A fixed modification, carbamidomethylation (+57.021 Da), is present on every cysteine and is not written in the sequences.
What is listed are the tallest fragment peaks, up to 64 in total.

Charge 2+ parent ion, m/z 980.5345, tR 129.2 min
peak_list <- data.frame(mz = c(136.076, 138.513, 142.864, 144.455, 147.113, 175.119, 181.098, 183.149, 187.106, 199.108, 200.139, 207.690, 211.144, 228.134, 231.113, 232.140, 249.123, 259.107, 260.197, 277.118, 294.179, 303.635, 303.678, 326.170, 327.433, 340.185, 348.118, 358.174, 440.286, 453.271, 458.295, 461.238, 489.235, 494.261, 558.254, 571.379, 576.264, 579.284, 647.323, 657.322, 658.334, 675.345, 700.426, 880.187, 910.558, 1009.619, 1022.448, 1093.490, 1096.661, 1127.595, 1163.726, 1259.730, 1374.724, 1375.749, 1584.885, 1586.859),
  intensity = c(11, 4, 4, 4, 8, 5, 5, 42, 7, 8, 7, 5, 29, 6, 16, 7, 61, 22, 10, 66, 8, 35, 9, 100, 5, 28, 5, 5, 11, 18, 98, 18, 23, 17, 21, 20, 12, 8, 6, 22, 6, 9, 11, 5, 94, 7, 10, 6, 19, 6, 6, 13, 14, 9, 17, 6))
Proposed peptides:
- EFVPLDYSVPIEIPTIK - very high
Elemental formula: C94H146N18O27; Theoretical neutral mass: 1959.0605 Da; Cleavages seen: 12 of 16; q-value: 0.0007; Protein match: Large ribosomal subunit protein mL65 (MRPS30, Q9NP92); Location: 249-265; Organism: Homo sapiens; Precursor neutral mass: 1959.054 Da
Marked peaks:
326.170 internal PLD
458.295 y4
910.558 y8
277.118 b2
249.123 a2
183.149 internal PL-28
211.144 internal PL
340.185 internal PIE
489.235 internal PLDY
259.107 b2-18
571.379 y5
1096.661 y10
453.271 internal PIEI
1584.885 y14
1374.724 y12
1259.730 y11
576.264 internal PLDYS
136.076 Imm-Y
700.426 y6
440.286 y4-18
260.197 y2
147.113 y1
199.108 internal PT
1009.619 y9
187.106 internal SV
181.098 internal PT-18
358.174 b3-18

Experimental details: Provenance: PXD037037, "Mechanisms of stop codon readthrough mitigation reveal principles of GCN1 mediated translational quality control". Organisms in this study: Caenorhabditis elegans and Homo sapiens. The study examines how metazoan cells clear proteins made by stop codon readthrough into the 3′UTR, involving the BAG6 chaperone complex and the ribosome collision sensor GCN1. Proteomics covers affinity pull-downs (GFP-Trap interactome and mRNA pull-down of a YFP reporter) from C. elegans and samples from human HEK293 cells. The sample was digested using trypsin. The peptide ions were fragmented by HCD; the mass spectrometer was Q Exactive HF.